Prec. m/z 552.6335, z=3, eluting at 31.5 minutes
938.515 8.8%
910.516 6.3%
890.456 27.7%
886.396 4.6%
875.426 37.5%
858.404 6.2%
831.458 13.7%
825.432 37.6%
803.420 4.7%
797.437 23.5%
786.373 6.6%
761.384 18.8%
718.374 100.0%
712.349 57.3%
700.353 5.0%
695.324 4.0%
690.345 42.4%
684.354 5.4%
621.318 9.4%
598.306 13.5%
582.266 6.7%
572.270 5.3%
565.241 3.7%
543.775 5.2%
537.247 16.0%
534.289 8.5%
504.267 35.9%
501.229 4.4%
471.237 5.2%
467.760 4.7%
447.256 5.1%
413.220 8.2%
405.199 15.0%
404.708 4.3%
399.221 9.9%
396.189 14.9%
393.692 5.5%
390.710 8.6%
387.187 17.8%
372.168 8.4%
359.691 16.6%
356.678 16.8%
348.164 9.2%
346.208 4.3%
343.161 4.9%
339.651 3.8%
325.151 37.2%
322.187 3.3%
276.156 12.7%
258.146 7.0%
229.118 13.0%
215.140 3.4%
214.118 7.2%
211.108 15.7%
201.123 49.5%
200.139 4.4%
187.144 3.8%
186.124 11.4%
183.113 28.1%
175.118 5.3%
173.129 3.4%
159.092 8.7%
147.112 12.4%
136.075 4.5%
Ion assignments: 147.11 -> y1 | 346.21 -> y4 | 447.26 -> y5 | 534.29 -> y6 | 621.32 -> y7 | 718.37 -> y8 | 359.69 -> y8^2 | 831.46 -> y9 | 598.31 -> b7 | 712.35 -> b8 | 356.68 -> b8^2 | 825.43 -> b9 | 413.22 -> b9^2 | 938.52 -> b10 | 684.35 -> b15^2 | 200.14 -> y2-H2O | 201.12 -> y2-NH3 | 695.32 -> b8-NH3 | 348.16 -> b8-NH3^2 | 404.71 -> b9-NH3^2 | 797.44 -> a9 | 910.52 -> a10 | 501.23 -> int(PSSTGA)
ID: GGRGAAQNIIPSSTGAAK
Confidence: 0.99
Molecular formula: C68H118N24O24
Calculated monoisotopic mass: 1654.8751 Da
Intensity explained: 46%
Backbone bonds with an ion: 10 of 17
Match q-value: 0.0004
Order taken from the database: G1-Q7

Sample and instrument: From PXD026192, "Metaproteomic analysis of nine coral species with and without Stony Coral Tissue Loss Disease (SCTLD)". The sample: organism: Pseudodiploria strigosa; material: coral nubbin (tissue with skeleton). The enzyme used for digestion was trypsin. Acquired on Orbitrap Fusion Lumos.